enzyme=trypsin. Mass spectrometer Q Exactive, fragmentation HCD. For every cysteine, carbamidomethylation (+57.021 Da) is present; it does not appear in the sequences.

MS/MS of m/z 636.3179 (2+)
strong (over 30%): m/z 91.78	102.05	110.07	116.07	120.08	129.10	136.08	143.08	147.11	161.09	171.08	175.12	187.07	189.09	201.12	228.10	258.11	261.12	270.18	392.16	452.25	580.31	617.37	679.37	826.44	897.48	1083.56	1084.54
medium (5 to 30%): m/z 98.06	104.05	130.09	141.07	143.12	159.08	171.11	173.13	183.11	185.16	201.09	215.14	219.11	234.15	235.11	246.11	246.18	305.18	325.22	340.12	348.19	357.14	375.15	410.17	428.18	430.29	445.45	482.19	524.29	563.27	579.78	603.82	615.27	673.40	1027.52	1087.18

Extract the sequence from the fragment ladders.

The precursor sits at m/z 636.3179 with charge 2+, so the neutral mass is 1270.621 Da.

y ladder (C-terminus first), start = water + proton (19.018):
y1 147.11: +128.09 = K
y2 234.15: +87.04 = S
y3 305.18: +71.03 = A
y4 452.25: +147.07 = F
y5 580.31: +128.06 = Q
y6 679.37: +99.06 = V
y7 826.44: +147.07 = F
y8 897.48: +71.04 = A
y ion 1083.56: +186.08 = perhaps W, or A + D, or E + G (order unknown)
Whole peptide (MH+) minus the last y ion: 188.07 = perhaps G + M, or S + T (order unknown)

Reading from the N-terminal end, the b series starts at a proton (1.007):
b2 189.09: +188.08 = perhaps S + T (order unknown)
b3 246.11: +57.02 = G
b4 375.15: +129.04 = E

Sequence with mass gaps: <gap 188.08>GEAFVQFASK.

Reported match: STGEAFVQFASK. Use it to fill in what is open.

The gap of 188.08 is ST, calculated 188.080.
Whole peptide: calculated 1270.619 Da, measured 1270.621.

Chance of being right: 99%
What each peak is: 189.09 = b2 | 161.09 = a2 | 826.44 = y7 | 897.48 = y8 | 120.08 = imm(F) | 679.37 = y6 | 1083.56 = y10 | 129.10 = y1-H2O | 147.11 = y1 | 580.31 = y5 | 187.07 = internal GE | 258.11 = internal GEA | 228.10 = b3-H2O | 452.25 = y4 | 171.08 = b2-H2O | 102.05 = imm(E) | 201.09 = internal EA | 305.18 = y3 | 563.27 = y5-NH3 | 130.09 = y1-NH3 | 219.11 = internal AF | 234.15 = y2 | 428.18 = b5-H2O | 375.15 = b4 | 159.08 = internal TG | 246.11 = b3 | 357.14 = b4-H2O | 141.07 = internal TG-H2O